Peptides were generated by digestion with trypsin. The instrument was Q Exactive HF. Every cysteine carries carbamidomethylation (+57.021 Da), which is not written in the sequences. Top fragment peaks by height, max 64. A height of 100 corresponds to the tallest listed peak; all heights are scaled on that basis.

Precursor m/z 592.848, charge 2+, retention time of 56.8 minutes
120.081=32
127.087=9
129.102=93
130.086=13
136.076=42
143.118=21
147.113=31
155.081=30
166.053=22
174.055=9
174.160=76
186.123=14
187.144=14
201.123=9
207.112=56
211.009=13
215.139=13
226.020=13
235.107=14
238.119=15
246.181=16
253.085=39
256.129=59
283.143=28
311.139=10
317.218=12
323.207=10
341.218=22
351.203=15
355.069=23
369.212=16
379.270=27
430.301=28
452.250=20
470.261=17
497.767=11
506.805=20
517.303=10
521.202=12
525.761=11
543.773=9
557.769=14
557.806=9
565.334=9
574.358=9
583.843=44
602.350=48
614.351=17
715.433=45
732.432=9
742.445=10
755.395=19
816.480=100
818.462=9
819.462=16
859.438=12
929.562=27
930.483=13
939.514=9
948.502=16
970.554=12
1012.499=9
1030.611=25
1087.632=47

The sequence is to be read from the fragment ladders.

The precursor, m/z 592.848 with charge state 2+, has neutral mass 1183.681 Da.

Beginning at water plus a proton (19.018), read the y ions from the C-terminus:
y1 147.113: +128.095 = K
y2 246.181: +99.068 = V
y3 317.218: +71.037 = A
y4 430.301: +113.083 = L/I
y6 602.350: +172.049 = tentatively D + G, order unknown
y7 715.433: +113.083 = L/I
y8 816.480: +101.047 = T
y9 929.562: +113.082 = L/I
y10 1030.611: +101.049 = T
y11 1087.632: +57.021 = G
Mass difference, last y ion to MH+: 97.06 = P

b ions: N-terminus first, starting mass one proton (1.007):
b2 155.081: +154.074 = tentatively G + P, order unknown
b3 256.129: +101.048 = T
b4 369.212: +113.083 = L/I
b5 470.261: +101.049 = T
b(n) 755.395: +285.134 = tentatively E + R, or V + W, order unknown
b(n) 939.514: +184.119 = tentatively A + L/I, order unknown
From: last b ion; to: whole peptide (MH+ - H2O); difference: 227.16 = tentatively K + V, order unknown

Sequence with mass gaps: PGTLTL{172.049}LAVK. Mass does not tell L from I, so L stands for either.

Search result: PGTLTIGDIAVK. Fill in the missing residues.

172.049 = GD (calculated 172.048)
Calculated mass 1183.681 Da; observed 1183.681 Da.

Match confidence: 99%
Identified fragments: a2 127.087, y1-H2O 129.102, y1-NH3 130.086, y1 147.113, b2 155.081, internal TL-CO 187.144, internal TL 215.139, b3-H2O 238.119, y2 246.181, b3 256.129, y3 317.218, a4 341.218, b4-H2O 351.203, b4 369.212, y4 430.301, b5-H2O 452.250, b5 470.261, y10-H2O^2+ 506.805, b6-H2O 565.334, prec-H2O^2+ 583.843, y6 602.350, y7 715.433, b8 755.395, y8 816.480, y9 929.562, b10 939.514, y10 1030.611, y11 1087.632